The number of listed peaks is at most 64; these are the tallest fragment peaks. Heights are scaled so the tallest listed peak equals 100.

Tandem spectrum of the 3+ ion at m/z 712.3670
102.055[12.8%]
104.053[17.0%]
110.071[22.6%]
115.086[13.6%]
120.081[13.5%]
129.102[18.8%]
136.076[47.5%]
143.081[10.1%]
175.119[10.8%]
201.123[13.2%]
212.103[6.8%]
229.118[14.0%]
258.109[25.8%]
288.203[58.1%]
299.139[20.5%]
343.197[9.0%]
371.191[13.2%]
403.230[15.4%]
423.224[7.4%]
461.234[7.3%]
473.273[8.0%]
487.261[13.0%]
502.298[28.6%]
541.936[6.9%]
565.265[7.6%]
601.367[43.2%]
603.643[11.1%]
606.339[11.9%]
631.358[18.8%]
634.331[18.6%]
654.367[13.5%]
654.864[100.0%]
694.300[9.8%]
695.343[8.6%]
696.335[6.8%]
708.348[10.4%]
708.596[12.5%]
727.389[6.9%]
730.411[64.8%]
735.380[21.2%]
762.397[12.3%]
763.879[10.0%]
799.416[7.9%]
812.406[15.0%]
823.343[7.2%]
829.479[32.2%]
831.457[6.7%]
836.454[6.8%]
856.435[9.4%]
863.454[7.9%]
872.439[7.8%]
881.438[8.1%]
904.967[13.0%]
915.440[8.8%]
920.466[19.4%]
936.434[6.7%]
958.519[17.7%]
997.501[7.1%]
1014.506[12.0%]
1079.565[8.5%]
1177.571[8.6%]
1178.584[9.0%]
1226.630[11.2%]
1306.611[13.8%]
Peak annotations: 175.119 -> y(1); 288.203 -> y(2); 403.230 -> y(3); 502.298 -> y(4); 601.367 -> y(5); 730.411 -> y(6); 829.479 -> y(7); 958.519 -> y(8); 143.081 -> b(2); 258.109 -> b(3); 371.191 -> b(4); 1014.506 -> b(10); 1177.571 -> b(11); 1306.611 -> b(12); 915.440 -> b(17)-18^2+; 115.086 -> a(2); 343.197 -> a(4); 201.123 -> internal DL-28; 229.118 -> internal DL; 102.055 -> imm(E); 136.076 -> imm(Y); 1178.584 -> b(11) iso1
Best hit: AADLLEKESGYEVEVVDLR - firm, 99%
Chemical formula: C93H151N23O34 | Theoretical neutral mass: 2134.0794 Da | Precursor mass error: -0.1 ppm | Explained intensity: 46% | Backbone bonds with an ion: 12 of 18 | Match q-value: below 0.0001 | Protein: Transketolase central region (Amuc_0886, B2UQI4) | Protein positions: 217-235 | Taxon: Akkermansia muciniphila | Neutral mass: 2134.079 Da | Order not shown by the fragments: L5-G10
Looks chimeric with: RVLFDMTGMSSPHLEQFHTFGAPSR (4+), giving 487.261 -> y(5); 631.358 -> b(5); 634.331 -> y(6); 735.380 -> y(7); 762.397 -> b(6); 872.439 -> y(8); 920.466 -> b(8)

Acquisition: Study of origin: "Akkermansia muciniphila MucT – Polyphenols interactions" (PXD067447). The specimen is from Akkermansia muciniphila ATCC BAA-835. Sample conditions: strain: MucT (ATCC BAA-835); material: cells; medium: basal medium; treatment: vehicle control; time: 12 h. Protein digestion was performed with trypsin. How were the spectra acquired? On Orbitrap Exploris 480, using HCD.